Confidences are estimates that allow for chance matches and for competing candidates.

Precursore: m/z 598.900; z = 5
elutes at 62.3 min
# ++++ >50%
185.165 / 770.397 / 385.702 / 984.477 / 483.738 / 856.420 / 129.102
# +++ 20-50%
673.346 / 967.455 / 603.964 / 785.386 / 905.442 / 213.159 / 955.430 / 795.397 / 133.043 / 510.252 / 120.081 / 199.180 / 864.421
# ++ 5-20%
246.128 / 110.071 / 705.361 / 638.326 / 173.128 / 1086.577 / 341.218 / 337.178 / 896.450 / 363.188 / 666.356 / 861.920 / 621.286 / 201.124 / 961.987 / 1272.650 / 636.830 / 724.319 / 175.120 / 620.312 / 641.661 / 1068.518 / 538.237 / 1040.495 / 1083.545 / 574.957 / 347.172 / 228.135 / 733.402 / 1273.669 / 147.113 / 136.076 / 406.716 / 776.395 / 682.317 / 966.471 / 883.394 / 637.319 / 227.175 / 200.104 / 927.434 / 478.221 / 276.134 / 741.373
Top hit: LIGHSSAEC(+57.02)ILSGNAAHWSTKPPIC(+57.02)QR
ID confidence: 99%
Elemental formula: C128H204N40O39S2 | Monoisotopic mass: 2989.4651 Da | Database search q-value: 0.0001 | From protein: Complement receptor type 1 (CR1, P17927) | Protein's organism: Homo sapiens | Neutral mass: 2989.464 Da
Ions assigned: y(1) 175.12 | y(5) 673.35 | y(5)++ 337.18 | y(6) 770.40 | y(6)++ 385.70 | y(9) 1086.58 | y(10) 1272.65 | y(10)++ 636.83 | y(11)++ 705.36 | y(13)++ 776.40 | y(15)++ 861.92 | y(15)+++ 574.96 | y(16)++ 905.44 | y(16)+++ 603.96 | y(17)++ 961.99 | y(17)+++ 641.66 | b(2) 227.18 | b(7) 666.36 | b(8) 795.40 | b(9) 955.43 | b(9)++ 478.22 | b(10) 1068.52 | y(16)-H2O++ 896.45 | a(2) 199.18 | a(9) 927.43 | internal LS-CO 173.13 | internal LS 201.12 | imm H 110.07 | imm C(cam) 133.04
Further peaks fit a co-eluting peptide: LVQAFQFTDK (2+, m/z 598.82): y(1) 147.11 | b(2) 213.16 | b(3) 341.22 | y(3) 363.19 | y(4) 510.25 | y(6) 785.39 | y(7) 856.42 | y(8) 984.48 | y(9) 1083.55

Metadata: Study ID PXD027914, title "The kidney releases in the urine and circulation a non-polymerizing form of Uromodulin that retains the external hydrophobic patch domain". The origin of the sample is Homo sapiens. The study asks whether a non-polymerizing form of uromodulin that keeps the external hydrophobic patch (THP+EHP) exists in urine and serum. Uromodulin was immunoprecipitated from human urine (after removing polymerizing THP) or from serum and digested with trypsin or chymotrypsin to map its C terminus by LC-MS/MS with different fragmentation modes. Conditions of this sample: material: urine; method: Orbitrap Exploris 480, FAIMS 3 compensation voltages, 180 min gradient. The protease here was trypsin. MS/MS fragmentation: HCD.